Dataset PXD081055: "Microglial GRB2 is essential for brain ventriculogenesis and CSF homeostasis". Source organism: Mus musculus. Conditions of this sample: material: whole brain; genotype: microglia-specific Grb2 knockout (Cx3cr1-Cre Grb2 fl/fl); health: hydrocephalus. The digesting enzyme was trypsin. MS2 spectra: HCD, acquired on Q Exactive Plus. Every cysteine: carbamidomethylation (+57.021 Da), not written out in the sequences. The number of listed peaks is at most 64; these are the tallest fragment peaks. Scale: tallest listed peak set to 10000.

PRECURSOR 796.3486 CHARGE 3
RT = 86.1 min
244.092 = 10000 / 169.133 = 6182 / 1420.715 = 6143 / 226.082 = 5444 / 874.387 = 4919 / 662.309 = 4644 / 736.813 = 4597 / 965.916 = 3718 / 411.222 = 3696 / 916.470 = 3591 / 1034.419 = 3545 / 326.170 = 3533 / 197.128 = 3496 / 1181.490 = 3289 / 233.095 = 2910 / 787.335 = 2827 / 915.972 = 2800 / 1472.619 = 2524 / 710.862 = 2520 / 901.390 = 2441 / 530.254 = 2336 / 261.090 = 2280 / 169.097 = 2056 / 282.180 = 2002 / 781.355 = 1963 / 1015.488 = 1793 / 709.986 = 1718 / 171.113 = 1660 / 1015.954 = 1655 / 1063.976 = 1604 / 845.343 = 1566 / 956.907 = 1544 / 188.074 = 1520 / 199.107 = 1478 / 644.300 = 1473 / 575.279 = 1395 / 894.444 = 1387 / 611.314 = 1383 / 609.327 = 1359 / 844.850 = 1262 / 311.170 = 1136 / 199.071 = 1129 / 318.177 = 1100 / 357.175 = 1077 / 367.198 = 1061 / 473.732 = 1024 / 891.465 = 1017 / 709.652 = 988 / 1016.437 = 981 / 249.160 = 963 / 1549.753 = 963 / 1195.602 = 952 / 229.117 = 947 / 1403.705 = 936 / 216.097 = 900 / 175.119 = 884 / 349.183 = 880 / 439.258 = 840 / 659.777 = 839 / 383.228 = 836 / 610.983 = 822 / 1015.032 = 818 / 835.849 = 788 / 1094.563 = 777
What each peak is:
m/z 175.119: y1 +R
m/z 349.183: y3 +SS
m/z 575.279: y5 +PE
m/z 662.309: y6 +S
m/z 874.387: y8 +PD
m/z 1034.419: y9 +C
m/z 1181.490: y10 +F
m/z 659.777: y11^2 +H
m/z 1472.619: y13 +PG
m/z 736.813: y13^2
m/z 787.335: y14^2 +T
m/z 844.850: y15^2 +D
m/z 901.390: y16^2 +L
m/z 965.916: y17^2 +E
m/z 1063.976: y19^2 +PV
m/z 709.652: y19^3
m/z 261.090: b2 +ME
m/z 644.300: y6-H2O
m/z 835.849: y15-H2O^2
m/z 956.907: y17-H2O^2
m/z 233.095: a2
m/z 326.170: EPV internal
m/z 439.258: PVEL internal
m/z 709.986: y19^3 M+1
Interpretation: MEPVELDTPGHFCPDSPESSR (confident)
Modifications: only the fixed ones; Molecular formula: C100H151N27O37S2; Theoretical neutral mass: 2386.0206 Da; Error: +1.4 ppm; Share of listed intensity explained: 40%; Backbone bonds with an ion: 14 of 20; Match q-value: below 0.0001; Observed mass: 2386.024 Da; Stretches of unproven order: M1-E2, P3-V4, P9-G10, P14-D15, P17-E18